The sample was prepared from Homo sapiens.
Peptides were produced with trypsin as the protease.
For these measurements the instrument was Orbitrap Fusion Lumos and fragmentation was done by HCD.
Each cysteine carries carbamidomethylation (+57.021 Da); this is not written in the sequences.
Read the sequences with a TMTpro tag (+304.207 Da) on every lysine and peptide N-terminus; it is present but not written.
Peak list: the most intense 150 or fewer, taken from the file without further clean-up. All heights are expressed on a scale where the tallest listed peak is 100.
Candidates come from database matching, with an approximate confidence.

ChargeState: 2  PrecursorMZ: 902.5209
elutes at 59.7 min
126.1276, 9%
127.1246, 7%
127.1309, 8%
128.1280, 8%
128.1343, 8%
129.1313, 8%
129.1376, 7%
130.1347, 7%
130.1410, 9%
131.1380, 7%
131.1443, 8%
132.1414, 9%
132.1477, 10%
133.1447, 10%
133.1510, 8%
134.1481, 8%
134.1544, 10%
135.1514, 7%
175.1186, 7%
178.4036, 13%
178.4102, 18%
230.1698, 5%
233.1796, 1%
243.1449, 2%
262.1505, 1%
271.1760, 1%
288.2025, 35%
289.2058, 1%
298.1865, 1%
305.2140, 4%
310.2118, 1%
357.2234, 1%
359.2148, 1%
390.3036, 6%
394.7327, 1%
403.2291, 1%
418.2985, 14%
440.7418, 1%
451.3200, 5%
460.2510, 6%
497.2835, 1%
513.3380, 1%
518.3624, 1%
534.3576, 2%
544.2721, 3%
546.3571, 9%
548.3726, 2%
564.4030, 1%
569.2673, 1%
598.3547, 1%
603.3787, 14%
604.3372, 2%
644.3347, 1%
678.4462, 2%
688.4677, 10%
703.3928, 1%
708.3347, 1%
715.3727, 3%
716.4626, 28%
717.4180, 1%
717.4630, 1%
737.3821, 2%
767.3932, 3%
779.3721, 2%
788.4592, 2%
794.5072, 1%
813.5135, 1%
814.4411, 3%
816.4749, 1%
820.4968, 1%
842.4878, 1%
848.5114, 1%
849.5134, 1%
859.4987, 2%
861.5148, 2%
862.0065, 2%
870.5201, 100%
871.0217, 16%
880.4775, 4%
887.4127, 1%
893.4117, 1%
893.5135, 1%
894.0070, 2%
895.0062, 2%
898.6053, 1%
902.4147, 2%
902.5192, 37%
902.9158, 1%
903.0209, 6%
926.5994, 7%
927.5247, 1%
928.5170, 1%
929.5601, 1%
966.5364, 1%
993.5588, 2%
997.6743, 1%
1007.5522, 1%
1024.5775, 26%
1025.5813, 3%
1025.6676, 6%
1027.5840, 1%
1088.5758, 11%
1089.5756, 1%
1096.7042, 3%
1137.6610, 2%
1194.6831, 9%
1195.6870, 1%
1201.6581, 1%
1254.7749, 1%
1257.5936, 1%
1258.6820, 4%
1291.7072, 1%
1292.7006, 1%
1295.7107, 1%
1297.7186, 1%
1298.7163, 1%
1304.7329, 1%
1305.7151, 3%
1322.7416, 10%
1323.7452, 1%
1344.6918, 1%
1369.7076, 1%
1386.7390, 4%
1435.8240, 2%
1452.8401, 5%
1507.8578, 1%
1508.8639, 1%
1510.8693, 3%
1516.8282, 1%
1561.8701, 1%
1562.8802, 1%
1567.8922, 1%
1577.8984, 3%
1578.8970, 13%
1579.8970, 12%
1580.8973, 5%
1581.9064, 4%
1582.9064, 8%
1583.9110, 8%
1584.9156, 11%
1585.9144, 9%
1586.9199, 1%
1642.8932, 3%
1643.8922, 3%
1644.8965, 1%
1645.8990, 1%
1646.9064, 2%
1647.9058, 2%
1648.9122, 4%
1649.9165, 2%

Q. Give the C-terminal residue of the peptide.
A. Arginine, R.

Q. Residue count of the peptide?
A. 14 amino acid residues.

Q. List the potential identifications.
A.
1. LQGLPIVAGTM(ox)DIR (near certain)

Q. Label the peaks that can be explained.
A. y1 at 175.1186, y2 at 288.2025, y3 at 403.2291, y6 at 708.3347, y7 at 779.3721, y10 at 1088.5758, y11 at 1201.6581, y12 at 1258.6820, y13 at 1386.7390, b1 at 418.2985, b2 at 546.3571, b3 at 603.3787, b4 at 716.4626, b5 at 813.5135, b6 at 926.5994, b7 at 1025.6676, b8 at 1096.7042, b10 at 1254.7749, b12 at 1516.8282, y2-NH3 at 271.1760, y6-CH4SO at 644.3347, y7-CH4SO at 715.3727, y8-CH4SO at 814.4411, y9-CH4SO at 927.5247, y10-CH4SO at 1024.5775, y11-CH4SO at 1137.6610, y12-CH4SO at 1194.6831, y13-CH4SO at 1322.7416, y13-NH3 at 1369.7076, b12-CH4SO at 1452.8401, a1 at 390.3036, a2 at 518.3624, a4 at 688.4677, a6 at 898.6053, a7 at 997.6743, precursor-CH4SO^2 at 870.5201, precursor-H2O^2 at 893.5135, precursor-NH3^2 at 894.0070, precursor^2 at 902.5192, int(PIV) at 310.2118, tag ion at 305.2140, reporter at 126.1276, reporter at 127.1246, reporter at 127.1309, reporter at 128.1280, reporter at 128.1343, reporter at 129.1313, reporter at 129.1376, reporter at 130.1347, reporter at 130.1410, reporter at 131.1380, reporter at 131.1443, reporter at 132.1414, reporter at 132.1477, reporter at 133.1447, reporter at 133.1510, reporter at 134.1481, reporter at 134.1544, reporter at 135.1514, y2 M+1 at 289.2058, b4 M+1 at 717.4630, precursor-CH4SO^2 M+1 at 871.0217, precursor^2 M+1 at 903.0209, y10-CH4SO M+1 at 1025.5813, y10 M+1 at 1089.5756, y12-CH4SO M+1 at 1195.6870, y13-CH4SO M+1 at 1323.7452